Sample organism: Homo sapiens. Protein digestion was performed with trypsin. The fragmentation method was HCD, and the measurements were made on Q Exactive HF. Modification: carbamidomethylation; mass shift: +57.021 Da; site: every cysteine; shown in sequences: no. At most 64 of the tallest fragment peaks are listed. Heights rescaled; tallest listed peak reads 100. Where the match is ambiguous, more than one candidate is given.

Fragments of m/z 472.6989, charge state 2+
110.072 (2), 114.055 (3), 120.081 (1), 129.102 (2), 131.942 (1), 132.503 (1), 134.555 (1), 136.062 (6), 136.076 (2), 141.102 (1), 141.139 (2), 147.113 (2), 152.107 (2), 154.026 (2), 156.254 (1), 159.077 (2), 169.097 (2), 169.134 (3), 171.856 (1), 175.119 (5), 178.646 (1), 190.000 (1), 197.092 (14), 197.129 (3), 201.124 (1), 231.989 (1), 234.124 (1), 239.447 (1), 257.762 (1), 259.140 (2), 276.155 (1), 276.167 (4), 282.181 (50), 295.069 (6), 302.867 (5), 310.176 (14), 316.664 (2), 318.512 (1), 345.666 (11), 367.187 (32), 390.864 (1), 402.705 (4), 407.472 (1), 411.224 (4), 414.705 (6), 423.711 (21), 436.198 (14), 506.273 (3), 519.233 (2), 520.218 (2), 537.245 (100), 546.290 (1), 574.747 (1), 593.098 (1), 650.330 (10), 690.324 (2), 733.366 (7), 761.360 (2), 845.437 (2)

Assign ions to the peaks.
175.119  y(1)
276.167  y(2)
436.198  y(3)
537.245  y(4)
650.330  y(5)
114.055  b(1)
295.069  b(2)
259.140  y(2)-NH3
519.233  y(4)-H2O
520.218  y(4)-NH3
316.664  y(5)-H2O(2+)
733.366  y(6)-H3PO4
367.187  y(6)-H3PO4(2+)
197.092  b(2)-H3PO4
310.176  b(3)-H3PO4
411.224  b(4)-H3PO4
423.711  p-H3PO4(2+)

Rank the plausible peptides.
* (+42.01)-AT(+79.97)ITCTR - near certain, 99%

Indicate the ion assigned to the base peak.
Ion y(4) is the peak at m/z 537.245: the last 4 residues (TCTR), charge 1+.

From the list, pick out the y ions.
y1, y2, y3, y4 and y5.